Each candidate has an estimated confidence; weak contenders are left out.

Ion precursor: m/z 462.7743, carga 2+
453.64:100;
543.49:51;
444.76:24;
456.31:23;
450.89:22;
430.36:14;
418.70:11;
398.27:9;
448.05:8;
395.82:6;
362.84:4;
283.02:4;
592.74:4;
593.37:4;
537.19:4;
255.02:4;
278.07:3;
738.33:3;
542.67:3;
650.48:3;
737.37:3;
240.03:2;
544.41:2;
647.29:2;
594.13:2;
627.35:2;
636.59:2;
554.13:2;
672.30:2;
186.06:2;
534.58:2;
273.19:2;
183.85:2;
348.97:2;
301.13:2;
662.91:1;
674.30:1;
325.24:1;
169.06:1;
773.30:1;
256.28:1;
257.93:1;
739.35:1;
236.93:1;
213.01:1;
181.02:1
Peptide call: EQLNR(+6.02)PR(+6.02) (prob. 75%); alternatively none of these (prob. 25%)
Precursor neutral mass: 923.534 Da
Fragment ions: y2 = 278.07, y6 2+ = 398.27, b5 = 647.29, y4-NH3 = 537.19, y5-NH3 = 650.48, b2-H2O = 240.03, precursor-H2O 2+ = 453.64

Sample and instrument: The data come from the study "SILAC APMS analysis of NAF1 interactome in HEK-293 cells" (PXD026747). The specimen is from Homo sapiens. Affinity purification of GFP-tagged H/ACA RNP proteins (NAF1, NHP2, GAR1) from inducible HEK293 cells with SILAC labelling against control cells without the tagged protein. The aim is to map the interactome and the assembly intermediates of box H/ACA RNPs. The sample: strain: Flp-In T-REx 293; material: cells; time: 3 h induction. Digestion was done with trypsin. Measured on LTQ Orbitrap Elite. Fragments were measured at unit resolution, so match them within 0.5 m/z.